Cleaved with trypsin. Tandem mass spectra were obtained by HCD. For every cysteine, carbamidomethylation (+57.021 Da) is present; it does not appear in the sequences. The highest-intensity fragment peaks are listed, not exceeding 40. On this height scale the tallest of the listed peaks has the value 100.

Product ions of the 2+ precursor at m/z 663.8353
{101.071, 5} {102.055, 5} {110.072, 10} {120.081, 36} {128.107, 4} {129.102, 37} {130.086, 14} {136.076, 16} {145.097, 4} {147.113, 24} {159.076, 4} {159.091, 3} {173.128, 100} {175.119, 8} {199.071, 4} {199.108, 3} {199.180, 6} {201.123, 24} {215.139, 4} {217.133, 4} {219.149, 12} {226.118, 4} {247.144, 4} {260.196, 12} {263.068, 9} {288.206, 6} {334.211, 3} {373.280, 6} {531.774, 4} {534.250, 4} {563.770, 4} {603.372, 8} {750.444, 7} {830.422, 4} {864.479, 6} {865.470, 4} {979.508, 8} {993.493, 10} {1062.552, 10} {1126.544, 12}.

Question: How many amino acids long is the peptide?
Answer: Residues: 11.

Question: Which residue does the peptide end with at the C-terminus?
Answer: Lysine, symbol K.

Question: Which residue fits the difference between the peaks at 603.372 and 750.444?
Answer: Taking the difference yields 147.072, in agreement with phenylalanine (F), residue mass 147.068.

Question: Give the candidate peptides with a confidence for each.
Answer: SIM[+15.9949]DNFTEIIK
Estimated probability: 0.99
Other possibilities: -

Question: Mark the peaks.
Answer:
- E immonium, 102.055
- F immonium, 120.081
- y(1)-H2O, 129.102
- y(1)-NH3, 130.086
- y(1), 147.113
- a(2), 173.128
- b(2), 201.123
- y(2), 260.196
- M[+15.9949]D internal, 263.068
- y(3), 373.280
- y(9)-CH4SO++, 531.774
- y(9)++, 563.770
- y(5), 603.372
- y(6), 750.444
- y(7), 864.479
- y(8), 979.508
- y(9)-CH4SO, 1062.552
- y(9), 1126.544

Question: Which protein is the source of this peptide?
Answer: Mediator of RNA polymerase II transcription subunit 22 (MED22, Q15528), residues 28 to 38.

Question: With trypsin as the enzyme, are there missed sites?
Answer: No.

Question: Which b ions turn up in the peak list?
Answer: b2.

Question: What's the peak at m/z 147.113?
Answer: Ion y(1) is the peak at m/z 147.113: the last residue (K), charge 1+.